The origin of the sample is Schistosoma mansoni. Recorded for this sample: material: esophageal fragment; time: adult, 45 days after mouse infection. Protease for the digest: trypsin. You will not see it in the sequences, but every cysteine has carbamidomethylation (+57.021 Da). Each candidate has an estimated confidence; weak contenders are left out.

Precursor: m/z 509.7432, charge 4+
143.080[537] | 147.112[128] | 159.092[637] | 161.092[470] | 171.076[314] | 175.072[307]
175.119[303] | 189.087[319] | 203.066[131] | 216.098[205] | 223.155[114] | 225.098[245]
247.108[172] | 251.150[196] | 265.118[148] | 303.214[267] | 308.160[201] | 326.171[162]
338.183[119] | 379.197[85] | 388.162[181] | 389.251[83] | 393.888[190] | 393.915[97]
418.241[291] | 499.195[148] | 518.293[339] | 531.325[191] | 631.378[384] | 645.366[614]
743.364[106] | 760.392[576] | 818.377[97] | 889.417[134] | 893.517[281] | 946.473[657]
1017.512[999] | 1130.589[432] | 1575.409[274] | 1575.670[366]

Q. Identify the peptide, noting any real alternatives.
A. STDSQYSHLAWDNLDRK
Estimated probability: 99%

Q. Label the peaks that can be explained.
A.
- 147.112: y1
- 159.092: imm W
- 161.092: a2
- 171.076: b2-18
- 175.072: internal-DS-28
- 189.087: b2
- 203.066: internal-DS
- 216.098: internal-SQ
- 223.155: internal-HL-28
- 225.098: internal-SH
- 251.150: internal-HL
- 303.214: y2
- 338.183: internal-SHL
- 388.162: internal-YSH
- 418.241: y3
- 531.325: y4
- 645.366: y5
- 743.364: y6-17
- 760.392: y6
- 946.473: y7
- 1017.512: y8
- 1130.589: y9

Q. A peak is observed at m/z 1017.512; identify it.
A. The signal at m/z 1017.512 corresponds to y8, namely the last 8 residues (AWDNLDRK), charge 1+.

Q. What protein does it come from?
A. Thioredoxin peroxidase (TPx-1, O97161), residues 73 to 89; it is shared, with other genes numbering 1.

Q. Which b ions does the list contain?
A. b2.

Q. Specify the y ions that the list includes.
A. y1, y2, y3, y4, y5, y6, y7, y8 and y9.